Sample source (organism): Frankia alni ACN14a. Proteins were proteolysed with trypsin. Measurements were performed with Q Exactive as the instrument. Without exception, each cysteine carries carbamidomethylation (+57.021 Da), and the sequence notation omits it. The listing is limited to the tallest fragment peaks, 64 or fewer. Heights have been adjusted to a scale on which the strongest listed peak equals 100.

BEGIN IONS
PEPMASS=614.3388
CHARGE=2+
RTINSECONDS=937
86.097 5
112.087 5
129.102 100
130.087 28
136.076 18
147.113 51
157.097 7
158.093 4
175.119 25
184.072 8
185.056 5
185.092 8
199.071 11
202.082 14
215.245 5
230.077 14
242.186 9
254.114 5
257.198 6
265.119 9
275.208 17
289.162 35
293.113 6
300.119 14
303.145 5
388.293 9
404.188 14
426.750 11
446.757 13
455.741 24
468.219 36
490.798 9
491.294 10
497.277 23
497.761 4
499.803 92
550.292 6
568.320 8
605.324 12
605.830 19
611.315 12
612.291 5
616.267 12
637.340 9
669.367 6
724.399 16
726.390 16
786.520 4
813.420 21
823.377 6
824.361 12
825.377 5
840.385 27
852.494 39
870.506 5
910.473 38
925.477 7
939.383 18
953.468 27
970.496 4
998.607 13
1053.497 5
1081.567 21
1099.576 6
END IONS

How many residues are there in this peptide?
Number of residues: 10.

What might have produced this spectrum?
  NDPDRLELKK	99%

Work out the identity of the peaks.
y1 147.113
y2 275.208
y3 388.293
y6 786.520
y8 998.607
y8^2+ 499.803
b2 230.077
b7 840.385
b8 953.468
b9 1081.567
y1-18 129.102
y1-17 130.087
y2-18 257.198
y8-18^2+ 490.798
y8-17^2+ 491.294
a2 202.082
a8 925.477
prec-17^2+ 605.830
internal-PDRLE 611.315
internal-PDRLEL 724.399
imm(L/I) 86.097
imm(R-17) 112.087
Likely co-fragmented peptide: YEYRPDDGGR/2 at m/z 614.27, with y1 175.119, y3 289.162, b2 293.113, y4 404.188, y6 616.267, b6 824.361, b7 939.383